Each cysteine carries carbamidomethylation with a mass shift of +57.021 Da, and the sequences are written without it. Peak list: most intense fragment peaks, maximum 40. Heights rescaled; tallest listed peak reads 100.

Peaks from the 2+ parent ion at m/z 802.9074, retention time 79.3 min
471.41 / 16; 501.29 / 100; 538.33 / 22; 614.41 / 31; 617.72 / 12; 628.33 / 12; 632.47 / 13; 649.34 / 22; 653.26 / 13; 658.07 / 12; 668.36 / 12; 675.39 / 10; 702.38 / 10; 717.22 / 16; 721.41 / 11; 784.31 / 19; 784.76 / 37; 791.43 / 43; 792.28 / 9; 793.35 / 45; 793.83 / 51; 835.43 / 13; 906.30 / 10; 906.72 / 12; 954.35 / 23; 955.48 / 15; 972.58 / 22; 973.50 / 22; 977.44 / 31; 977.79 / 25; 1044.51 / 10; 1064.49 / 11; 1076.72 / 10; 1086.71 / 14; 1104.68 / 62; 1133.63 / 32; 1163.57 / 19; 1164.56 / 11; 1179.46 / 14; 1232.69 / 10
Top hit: ADGEVGVYTVLPEQK
How sure: firm, 99%
Close rivals: none found
Mods: none; Elemental formula: C71H113N17O25; Theoretical neutral mass: 1603.8094 Da; Precursor error: -5.7 ppm; Share of listed intensity explained: 44%; Bonds covered: 7 of 14; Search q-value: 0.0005; Protein's organism: Prymnesium parvum; Neutral mass: 1603.800 Da; Order not shown by the fragments: A1-E4, T9-V10, P12-K15
Interpreted peaks: 501.29 (y4+) | 614.41 (y5+) | 628.33 (b7+) | 791.43 (b8+) | 792.28 (b8+ iso1) | 793.83 (p-H2O++) | 977.44 (y8+) | 1076.72 (y9+) | 1104.68 (b11+) | 1133.63 (y10+) | 1232.69 (y11+)

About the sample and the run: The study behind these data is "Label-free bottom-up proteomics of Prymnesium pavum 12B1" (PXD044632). Taxon: Prymnesium parvum. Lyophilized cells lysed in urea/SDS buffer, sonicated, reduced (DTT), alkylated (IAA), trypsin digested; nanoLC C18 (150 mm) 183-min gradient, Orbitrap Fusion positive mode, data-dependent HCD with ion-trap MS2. Conditions of this sample: strain: 12B1; material: lyophilized cell pellet; extract: tryptic peptides (urea/SDS lysate). The digestion used trypsin. Recorded with CID fragmentation (instrument: Orbitrap Fusion). Low-resolution MS/MS; allow 0.5 m/z on fragment masses.